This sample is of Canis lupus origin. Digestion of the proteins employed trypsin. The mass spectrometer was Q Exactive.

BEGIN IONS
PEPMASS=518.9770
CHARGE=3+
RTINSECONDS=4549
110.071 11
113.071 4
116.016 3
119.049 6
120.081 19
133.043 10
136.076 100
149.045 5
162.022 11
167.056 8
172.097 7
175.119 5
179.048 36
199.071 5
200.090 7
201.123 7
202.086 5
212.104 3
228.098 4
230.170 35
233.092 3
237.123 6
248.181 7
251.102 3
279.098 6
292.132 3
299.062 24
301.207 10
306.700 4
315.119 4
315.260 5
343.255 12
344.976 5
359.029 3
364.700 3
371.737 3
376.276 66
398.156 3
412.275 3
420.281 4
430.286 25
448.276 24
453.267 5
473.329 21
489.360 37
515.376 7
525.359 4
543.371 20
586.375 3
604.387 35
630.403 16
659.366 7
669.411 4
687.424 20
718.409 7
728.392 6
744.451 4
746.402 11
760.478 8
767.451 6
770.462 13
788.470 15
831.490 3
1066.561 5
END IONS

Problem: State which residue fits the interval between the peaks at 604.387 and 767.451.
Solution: The residue matching the gap of 163.064 is tyrosine (Y), residue mass 163.063.

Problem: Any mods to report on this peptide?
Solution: Yes, as follows: a TMT 6/10/11-plex tag on the N-terminus and a TMT 6/10/11-plex tag on K10.

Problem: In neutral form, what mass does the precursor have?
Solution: 1553.909 Da, obtained as 3 × (m/z − 1.00728).

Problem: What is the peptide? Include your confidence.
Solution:
1. [TMT6plex]-LSISGTYDLK[TMT6plex] (high)

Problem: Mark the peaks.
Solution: Imm-Y (136.08), internal-SI (201.12), cleaved tag (230.17), internal-YD-CO (251.10), internal-YD (279.10), a(1)+ (315.26), b(1)+ (343.26), y(1)+ (376.28), b(2)-H2O+ (412.28), b(2)+ (430.29), y(2)+ (489.36), a(3)+ (515.38), b(3)-H2O+ (525.36), b(3)+ (543.37), y(3)-H2O+ (586.38), y(3)+ (604.39), b(4)+ (630.40), b(5)-H2O+ (669.41), b(5)+ (687.42), a(6)+ (760.48), y(4)+ (767.45), b(6)-H2O+ (770.46), b(6)+ (788.47), b(8)+ (1066.56)

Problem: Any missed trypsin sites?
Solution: Count: 0.

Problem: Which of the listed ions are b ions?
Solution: b1, b2, b3, b4, b5, b6 and b8.

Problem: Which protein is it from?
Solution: Serpin family A member 11 (A0A8C0MU33), residues 403 to 412; number of other genes with the same peptide: 10.